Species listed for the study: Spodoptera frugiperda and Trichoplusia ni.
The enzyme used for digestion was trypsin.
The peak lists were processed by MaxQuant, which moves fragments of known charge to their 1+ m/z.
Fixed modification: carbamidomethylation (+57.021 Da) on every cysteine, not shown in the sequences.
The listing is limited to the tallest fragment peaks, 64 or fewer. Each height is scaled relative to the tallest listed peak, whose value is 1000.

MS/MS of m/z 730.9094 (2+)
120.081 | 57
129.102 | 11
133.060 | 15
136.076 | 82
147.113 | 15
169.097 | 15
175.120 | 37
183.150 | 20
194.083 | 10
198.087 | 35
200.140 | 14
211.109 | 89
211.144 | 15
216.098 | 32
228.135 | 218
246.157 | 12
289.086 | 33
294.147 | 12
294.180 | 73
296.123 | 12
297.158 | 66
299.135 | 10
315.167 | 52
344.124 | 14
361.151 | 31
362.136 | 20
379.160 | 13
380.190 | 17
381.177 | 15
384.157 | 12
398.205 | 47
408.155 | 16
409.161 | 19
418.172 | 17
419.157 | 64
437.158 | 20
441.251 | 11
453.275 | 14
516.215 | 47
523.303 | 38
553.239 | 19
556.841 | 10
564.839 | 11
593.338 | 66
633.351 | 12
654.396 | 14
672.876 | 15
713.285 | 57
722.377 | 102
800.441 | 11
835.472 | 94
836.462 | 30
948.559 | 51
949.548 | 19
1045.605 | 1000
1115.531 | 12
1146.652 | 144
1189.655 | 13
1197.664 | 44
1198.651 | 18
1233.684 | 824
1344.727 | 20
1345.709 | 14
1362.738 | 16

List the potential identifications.
* VQSTPLLEYLAAR - 99%

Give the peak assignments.
m/z 175.120: y1
m/z 246.157: y2
m/z 593.338: y5
m/z 722.377: y6
m/z 835.472: y7
m/z 948.559: y8
m/z 1045.605: y9
m/z 523.303: y9++
m/z 1146.652: y10
m/z 1233.684: y11
m/z 228.135: b2
m/z 315.167: b3
m/z 1344.727: y12-NH3
m/z 211.109: b2-NH3
m/z 297.158: b3-H2O
m/z 398.205: b4-H2O
m/z 1197.664: b11-H2O
m/z 1198.651: b11-NH3
m/z 200.140: a2
m/z 183.150: internal-PL-CO
m/z 198.087: internal-QS-H2O
m/z 211.144: internal-PL
m/z 216.098: internal-QS
m/z 453.275: internal-PLLE
m/z 136.076: imm. Y

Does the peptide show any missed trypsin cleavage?
None.

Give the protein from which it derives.
Regulator of nonsense transcripts 3B isoform X1 (LOC118273980, A0A9R0ENT0, Spodoptera frugiperda), residues 176 to 188; number of other genes with the same peptide: 2.

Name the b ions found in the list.
b2 and b3.

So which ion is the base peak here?
The annotation at m/z 1045.605 is y9, which stands for the last 9 residues (PLLEYLAAR), charge 1+.